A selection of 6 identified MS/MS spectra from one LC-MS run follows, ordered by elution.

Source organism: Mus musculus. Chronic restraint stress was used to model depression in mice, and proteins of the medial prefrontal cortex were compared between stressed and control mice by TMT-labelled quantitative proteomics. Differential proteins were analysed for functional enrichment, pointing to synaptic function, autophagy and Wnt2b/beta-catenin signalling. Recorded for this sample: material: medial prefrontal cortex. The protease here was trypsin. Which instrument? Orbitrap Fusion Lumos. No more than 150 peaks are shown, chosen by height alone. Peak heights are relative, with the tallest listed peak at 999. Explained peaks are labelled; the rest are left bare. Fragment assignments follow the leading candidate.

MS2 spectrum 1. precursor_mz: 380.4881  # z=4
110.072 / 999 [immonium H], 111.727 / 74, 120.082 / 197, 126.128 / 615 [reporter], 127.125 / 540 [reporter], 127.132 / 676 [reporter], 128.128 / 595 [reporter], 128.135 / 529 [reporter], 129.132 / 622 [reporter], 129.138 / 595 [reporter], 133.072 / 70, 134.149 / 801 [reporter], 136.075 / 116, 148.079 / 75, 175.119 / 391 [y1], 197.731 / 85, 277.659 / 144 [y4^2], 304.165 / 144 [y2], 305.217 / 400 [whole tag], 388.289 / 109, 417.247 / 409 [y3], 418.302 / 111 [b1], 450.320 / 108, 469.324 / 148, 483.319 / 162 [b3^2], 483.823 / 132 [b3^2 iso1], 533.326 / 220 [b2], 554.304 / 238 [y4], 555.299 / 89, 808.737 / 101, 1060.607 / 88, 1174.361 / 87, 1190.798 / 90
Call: [+304.2071]-LDK[+304.2071]HLER (confidence 99%)
Precursor error: +3.8 ppm
Bond coverage: 6 of 6
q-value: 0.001
Protein's organism: Mus musculus
Observed mass: 1517.923 Da

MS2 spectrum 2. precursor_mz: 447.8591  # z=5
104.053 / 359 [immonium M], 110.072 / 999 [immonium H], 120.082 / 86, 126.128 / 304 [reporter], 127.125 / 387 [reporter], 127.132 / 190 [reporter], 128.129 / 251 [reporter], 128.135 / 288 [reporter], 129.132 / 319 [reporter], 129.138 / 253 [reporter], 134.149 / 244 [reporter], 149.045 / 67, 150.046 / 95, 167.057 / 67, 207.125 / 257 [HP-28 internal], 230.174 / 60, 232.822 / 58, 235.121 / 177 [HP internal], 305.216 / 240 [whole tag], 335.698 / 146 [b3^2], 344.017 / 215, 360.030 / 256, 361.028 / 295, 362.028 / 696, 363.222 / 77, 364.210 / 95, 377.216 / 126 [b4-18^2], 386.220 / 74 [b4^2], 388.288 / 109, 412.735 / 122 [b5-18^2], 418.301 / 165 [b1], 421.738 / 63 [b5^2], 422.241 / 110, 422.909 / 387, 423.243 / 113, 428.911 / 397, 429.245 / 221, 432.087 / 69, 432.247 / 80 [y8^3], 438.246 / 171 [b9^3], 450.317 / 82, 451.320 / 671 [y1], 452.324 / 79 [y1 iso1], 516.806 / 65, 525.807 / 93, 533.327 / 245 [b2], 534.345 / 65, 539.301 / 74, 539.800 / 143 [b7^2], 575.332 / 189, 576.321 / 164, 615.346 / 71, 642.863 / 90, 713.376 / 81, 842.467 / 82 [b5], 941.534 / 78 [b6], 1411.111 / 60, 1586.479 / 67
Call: [+304.2071]-IDHTAVHPHLLDMK[+304.2071] (confidence 99%)
Precursor error: +4.5 ppm
Bond coverage: 9 of 13
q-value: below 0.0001
Protein's organism: Mus musculus
Observed mass: 2234.259 Da

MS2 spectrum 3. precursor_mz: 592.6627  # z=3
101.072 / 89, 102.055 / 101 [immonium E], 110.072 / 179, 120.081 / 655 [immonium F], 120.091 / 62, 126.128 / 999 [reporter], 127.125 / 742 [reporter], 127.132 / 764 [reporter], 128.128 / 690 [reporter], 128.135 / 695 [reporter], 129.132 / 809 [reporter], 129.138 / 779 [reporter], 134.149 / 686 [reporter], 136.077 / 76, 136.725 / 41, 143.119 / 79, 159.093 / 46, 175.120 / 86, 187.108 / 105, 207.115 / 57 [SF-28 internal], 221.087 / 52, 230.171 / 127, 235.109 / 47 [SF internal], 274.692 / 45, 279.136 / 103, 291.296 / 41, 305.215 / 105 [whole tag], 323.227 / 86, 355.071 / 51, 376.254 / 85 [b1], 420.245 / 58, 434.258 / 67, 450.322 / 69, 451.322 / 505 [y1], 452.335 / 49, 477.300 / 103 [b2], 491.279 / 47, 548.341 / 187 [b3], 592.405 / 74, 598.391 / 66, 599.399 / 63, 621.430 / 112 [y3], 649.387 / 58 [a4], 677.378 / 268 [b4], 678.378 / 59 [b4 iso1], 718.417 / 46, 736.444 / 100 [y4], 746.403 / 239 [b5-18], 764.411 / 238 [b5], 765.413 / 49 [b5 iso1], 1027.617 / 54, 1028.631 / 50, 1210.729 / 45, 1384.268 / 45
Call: [+304.2071]-ATAESFEDGLK[+304.2071] (confidence 99%)
Precursor error: +3.6 ppm
Bond coverage: 8 of 10
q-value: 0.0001
Protein's organism: Mus musculus
Observed mass: 1774.966 Da

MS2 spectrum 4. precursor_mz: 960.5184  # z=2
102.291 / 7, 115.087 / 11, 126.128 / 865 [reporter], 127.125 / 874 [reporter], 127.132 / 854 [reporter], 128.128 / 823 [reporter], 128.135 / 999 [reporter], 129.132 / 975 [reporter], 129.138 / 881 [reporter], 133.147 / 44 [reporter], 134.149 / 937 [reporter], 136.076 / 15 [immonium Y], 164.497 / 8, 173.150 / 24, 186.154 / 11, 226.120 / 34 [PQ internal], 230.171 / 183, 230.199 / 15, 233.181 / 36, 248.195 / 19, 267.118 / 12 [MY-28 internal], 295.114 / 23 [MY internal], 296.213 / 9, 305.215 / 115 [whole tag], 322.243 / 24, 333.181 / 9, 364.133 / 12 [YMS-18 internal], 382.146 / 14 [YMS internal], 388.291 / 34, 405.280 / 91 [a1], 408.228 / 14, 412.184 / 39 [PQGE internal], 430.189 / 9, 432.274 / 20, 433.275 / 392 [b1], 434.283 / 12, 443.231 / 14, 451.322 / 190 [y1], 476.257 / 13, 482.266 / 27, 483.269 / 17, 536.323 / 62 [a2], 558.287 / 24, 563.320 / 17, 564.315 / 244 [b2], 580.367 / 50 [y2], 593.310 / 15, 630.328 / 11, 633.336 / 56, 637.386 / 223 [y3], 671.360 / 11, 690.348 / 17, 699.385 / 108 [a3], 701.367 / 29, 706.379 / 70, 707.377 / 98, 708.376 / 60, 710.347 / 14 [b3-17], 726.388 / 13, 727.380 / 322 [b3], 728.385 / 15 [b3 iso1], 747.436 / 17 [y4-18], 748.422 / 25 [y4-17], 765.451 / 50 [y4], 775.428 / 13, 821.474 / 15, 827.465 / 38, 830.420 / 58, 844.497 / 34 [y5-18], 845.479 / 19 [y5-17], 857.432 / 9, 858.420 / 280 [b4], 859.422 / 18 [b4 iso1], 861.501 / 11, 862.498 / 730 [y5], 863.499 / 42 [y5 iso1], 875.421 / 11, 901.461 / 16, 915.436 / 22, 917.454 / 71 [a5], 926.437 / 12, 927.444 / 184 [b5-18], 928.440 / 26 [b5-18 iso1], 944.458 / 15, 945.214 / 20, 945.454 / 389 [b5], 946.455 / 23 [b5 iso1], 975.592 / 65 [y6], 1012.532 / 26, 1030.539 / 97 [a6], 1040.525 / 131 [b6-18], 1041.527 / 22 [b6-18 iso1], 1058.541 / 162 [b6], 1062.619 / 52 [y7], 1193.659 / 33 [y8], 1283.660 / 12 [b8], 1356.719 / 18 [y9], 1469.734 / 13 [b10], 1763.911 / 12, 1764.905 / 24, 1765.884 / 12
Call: [+304.2071]-QMYMSLPQGEK[+304.2071] (confidence 99%)
Precursor error: +4.2 ppm
Bond coverage: 10 of 10
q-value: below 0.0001
Observed mass: 1919.022 Da

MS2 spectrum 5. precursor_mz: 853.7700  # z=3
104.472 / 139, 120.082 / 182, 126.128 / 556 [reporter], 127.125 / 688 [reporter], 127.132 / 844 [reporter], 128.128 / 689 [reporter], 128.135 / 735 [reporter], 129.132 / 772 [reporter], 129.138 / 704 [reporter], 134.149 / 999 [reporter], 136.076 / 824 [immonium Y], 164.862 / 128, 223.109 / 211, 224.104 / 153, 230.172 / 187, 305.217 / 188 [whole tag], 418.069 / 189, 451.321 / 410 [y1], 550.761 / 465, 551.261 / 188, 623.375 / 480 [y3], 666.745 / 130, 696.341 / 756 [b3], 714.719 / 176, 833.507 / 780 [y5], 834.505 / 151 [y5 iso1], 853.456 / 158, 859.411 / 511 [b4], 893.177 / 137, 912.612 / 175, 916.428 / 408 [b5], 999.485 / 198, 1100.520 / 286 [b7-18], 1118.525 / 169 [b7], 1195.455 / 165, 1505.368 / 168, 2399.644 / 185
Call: [+304.2071]-MMEYGTTMVSYQPLGDK[+304.2071] (confidence 90%)
Precursor error: +6.5 ppm
Bond coverage: 7 of 16
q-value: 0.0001
Protein's organism: Mus musculus
Observed mass: 2558.288 Da

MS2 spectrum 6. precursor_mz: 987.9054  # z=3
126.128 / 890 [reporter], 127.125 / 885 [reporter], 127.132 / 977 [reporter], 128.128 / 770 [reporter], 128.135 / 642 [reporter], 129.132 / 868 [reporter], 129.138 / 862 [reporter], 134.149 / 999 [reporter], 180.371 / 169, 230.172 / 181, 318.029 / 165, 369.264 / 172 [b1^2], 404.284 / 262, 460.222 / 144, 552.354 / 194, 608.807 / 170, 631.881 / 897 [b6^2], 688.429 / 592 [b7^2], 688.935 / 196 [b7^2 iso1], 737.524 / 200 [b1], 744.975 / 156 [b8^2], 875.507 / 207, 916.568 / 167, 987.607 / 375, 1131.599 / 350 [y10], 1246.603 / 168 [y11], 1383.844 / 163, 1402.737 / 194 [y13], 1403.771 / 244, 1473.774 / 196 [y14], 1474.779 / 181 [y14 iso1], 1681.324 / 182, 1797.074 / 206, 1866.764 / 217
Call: [+304.2071]-K[+304.2071]PGLEELLAGVDSNLVELEATR (confidence 90%)
Precursor error: +8.9 ppm
Bond coverage: 7 of 21
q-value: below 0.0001
Protein's organism: Mus musculus
Observed mass: 2960.694 Da